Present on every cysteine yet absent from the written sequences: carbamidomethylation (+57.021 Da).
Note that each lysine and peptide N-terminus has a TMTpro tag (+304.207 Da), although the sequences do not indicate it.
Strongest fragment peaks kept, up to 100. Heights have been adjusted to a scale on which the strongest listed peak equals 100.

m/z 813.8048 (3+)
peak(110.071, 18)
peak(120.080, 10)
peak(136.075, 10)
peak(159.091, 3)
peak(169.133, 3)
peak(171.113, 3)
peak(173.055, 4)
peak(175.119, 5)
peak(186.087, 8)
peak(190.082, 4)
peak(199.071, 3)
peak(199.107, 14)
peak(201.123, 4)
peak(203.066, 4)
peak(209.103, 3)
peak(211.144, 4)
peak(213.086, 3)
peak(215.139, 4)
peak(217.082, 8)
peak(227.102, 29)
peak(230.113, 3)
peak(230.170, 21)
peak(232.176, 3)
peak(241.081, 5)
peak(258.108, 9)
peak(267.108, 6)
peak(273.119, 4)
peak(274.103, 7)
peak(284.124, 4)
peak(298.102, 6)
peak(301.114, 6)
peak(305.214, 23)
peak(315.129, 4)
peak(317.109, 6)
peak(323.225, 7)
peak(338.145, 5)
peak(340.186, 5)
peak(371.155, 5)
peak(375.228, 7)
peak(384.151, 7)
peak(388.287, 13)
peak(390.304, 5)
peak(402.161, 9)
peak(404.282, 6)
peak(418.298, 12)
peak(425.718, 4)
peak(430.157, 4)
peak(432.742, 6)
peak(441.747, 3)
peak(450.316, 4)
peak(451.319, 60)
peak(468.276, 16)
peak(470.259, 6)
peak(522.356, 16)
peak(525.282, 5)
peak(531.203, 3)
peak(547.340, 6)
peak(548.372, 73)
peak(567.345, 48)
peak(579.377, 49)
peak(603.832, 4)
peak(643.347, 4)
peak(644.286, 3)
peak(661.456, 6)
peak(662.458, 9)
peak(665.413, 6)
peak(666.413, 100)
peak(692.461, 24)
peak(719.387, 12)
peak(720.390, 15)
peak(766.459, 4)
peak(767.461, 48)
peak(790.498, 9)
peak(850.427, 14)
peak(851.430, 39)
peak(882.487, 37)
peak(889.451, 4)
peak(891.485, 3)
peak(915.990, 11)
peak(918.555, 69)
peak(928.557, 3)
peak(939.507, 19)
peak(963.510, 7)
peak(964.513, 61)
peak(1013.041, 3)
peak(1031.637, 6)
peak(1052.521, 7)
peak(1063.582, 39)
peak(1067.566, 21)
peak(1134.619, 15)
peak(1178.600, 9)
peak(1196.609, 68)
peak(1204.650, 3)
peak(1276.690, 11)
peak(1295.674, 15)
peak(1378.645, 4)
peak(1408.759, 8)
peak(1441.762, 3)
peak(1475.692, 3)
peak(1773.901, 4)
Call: YVVTDGQEVLLPEIGAK (confidence 99%)
Elemental formula: C99[13C]14H185N21[15N]4O33; Calculated monoisotopic mass: 2438.3918 Da; Share of listed intensity explained: 57%; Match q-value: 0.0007; Protein: Mannosyl-oligosaccharide glucosidase (Mogs, Q80UM7); Residues: 207-223; Organism: Mus musculus; Peptide ends: one end was not made by the enzyme
Annotated peaks: 136.075 (Imm-Y), 171.113 (int. IG), 173.055 (int. DG), 186.087 (int. GQ), 199.071 (int. TD-H2O), 199.107 (int. PE-CO), 201.123 (int. VT), 211.144 (int. LP), 217.082 (int. TD), 227.102 (int. PE), 230.113 (int. QE-CO), 258.108 (int. QE), 274.103 (int. TDG), 301.114 (int. DGQ), 305.214 (tag ion), 315.129 (int. GQE), 340.186 (int. LPE), 402.161 (int. TDGQ), 430.157 (int. DGQE), 451.319 (y1+), 468.276 (b1+), 470.259 (int. QEVL), 522.356 (y2+), 567.345 (b2+), 579.377 (y3+), 666.413 (b3+), 692.461 (y4+), 767.461 (b4+), 882.487 (b5+), 918.555 (y6+), 939.507 (b6+), 1031.637 (y7+), 1067.566 (b7+), 1178.600 (b8-H2O+), 1196.609 (b8+), 1295.674 (b9+), 1408.759 (b10+)

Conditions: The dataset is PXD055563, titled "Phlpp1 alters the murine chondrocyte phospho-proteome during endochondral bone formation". The specimen is from Mus musculus. Recorded for this sample: material: chondrocytes; extract: total protein (unenriched); fraction: 04. Enzyme: trypsin. These spectra were measured on Orbitrap Fusion Lumos.